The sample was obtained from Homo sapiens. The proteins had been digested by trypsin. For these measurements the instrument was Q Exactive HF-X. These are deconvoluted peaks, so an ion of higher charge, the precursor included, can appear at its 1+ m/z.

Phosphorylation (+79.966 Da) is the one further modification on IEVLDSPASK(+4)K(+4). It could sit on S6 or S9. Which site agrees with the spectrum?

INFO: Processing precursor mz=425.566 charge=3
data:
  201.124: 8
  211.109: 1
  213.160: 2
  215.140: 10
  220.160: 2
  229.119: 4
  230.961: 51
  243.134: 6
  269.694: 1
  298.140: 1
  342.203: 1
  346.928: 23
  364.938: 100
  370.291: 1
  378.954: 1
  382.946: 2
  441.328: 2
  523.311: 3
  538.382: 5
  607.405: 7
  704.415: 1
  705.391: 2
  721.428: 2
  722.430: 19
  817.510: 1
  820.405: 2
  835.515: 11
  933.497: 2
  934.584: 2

site: S6 | peptide: IEVLDS(ph)PASK(+4)K(+4). Placement on S6 fits y(5)^2+ at 269.694, y(4) at 441.328 and y(5) at 538.382; placement on S9 does not.

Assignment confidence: very strong, 99%
Assigned peaks:
ion	m/z
a(2)	215.140
b(2)	243.134
y(5)^2+	269.694
b(3)	342.203
y(3)	370.291
y(4)	441.328
y(5)	538.382
y(6)-H3PO4	607.405
y(7)-H3PO4	722.430
y(7)	820.405
y(8)-H3PO4	835.515
y(8)	933.497
y(9)-H3PO4	934.584